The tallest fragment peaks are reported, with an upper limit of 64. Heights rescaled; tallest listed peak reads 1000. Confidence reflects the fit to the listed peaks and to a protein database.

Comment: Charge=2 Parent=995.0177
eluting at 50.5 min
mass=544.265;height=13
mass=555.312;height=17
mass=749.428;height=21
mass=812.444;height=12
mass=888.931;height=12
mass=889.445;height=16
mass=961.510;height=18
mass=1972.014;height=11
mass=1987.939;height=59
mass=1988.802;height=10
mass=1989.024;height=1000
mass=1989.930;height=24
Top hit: (+57.02)-VIGLDKESEPDIYNAIR
Certainty: 15%
Other contenders: VIGLD(+57.02)KESEPDIYNAIR, 10%
Measured neutral mass: 1988.021 Da
Labelled peaks for the leading candidate:
| m/z | ion |
|---|---|
| 749.428 | y(6) |
| 961.510 | y(8) |
| 555.312 | b(5) |
| 812.444 | b(7) |
| 1989.024 | parent |

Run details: Peptides were produced with trypsin as the protease.